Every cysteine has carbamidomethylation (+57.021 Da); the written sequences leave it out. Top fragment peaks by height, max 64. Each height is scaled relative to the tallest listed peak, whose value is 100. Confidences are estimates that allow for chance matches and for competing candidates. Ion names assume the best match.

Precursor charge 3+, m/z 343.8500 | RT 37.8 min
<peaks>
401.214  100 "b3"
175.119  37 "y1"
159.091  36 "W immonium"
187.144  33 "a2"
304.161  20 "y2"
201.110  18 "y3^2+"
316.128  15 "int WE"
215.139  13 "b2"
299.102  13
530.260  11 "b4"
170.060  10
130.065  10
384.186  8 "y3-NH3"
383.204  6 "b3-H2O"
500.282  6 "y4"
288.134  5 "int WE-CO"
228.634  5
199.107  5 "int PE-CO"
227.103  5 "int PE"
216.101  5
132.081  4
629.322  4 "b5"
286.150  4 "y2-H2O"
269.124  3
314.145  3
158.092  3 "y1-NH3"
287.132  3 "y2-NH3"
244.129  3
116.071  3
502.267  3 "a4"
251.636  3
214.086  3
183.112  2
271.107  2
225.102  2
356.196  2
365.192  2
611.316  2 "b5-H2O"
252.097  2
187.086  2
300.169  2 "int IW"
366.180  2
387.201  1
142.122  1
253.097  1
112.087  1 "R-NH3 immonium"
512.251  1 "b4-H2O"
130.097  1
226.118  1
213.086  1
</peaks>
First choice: TIWEVPER
Confidence in the match: confident, 99%
Mods: none; Formula: C47H72N12O14; Calculated monoisotopic mass: 1028.5291 Da; Bonds covered: 6 of 7; Protein: Mitogen-activated protein kinase 14 (MAPK14, Q16539); Location: 16-23; Taxon: Homo sapiens

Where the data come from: Material from Homo sapiens was analysed. The protease here was trypsin. Precursor fragmentation: HCD.